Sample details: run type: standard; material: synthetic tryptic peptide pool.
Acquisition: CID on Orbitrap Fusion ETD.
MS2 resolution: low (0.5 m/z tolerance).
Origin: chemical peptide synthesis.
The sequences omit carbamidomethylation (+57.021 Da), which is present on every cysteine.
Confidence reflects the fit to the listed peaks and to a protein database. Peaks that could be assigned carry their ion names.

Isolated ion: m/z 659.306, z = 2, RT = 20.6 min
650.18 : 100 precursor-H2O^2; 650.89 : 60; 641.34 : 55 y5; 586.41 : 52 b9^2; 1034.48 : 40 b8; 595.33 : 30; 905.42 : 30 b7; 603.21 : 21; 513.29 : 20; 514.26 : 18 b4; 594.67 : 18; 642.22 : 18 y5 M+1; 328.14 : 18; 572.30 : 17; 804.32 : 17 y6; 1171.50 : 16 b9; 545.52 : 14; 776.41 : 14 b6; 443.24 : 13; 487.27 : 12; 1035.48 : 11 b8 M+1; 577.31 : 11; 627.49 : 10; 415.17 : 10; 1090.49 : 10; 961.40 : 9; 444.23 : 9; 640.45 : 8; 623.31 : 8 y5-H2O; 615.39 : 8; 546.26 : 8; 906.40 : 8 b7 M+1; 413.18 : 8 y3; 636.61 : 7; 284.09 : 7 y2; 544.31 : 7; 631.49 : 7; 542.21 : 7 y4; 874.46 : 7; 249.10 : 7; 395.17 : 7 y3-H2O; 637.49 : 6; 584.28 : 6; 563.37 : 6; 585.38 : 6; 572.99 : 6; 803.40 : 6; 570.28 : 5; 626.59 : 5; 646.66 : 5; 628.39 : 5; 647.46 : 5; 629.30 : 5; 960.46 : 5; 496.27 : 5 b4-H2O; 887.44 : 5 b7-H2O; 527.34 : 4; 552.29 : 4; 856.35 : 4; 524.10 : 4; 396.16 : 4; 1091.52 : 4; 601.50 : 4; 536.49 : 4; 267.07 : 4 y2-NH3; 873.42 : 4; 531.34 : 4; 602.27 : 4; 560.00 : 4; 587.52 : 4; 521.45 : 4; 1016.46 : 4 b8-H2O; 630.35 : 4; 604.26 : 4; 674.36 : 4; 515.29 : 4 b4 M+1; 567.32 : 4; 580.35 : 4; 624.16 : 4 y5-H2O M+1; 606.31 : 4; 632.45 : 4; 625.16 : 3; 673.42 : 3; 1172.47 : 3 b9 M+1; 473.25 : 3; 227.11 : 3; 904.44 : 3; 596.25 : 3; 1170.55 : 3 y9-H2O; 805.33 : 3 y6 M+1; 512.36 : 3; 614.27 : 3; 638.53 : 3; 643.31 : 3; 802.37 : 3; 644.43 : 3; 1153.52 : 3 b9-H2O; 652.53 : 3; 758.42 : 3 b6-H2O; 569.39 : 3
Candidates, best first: {"ERLDYVEEHQ": "99%"}
Elemental formula: C56H84N16O21
Theoretical neutral mass: 1316.5997 Da
Explained intensity: 46%
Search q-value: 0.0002
Measured neutral mass: 1316.597 Da
Order not fixed by the main ion series: E1-D4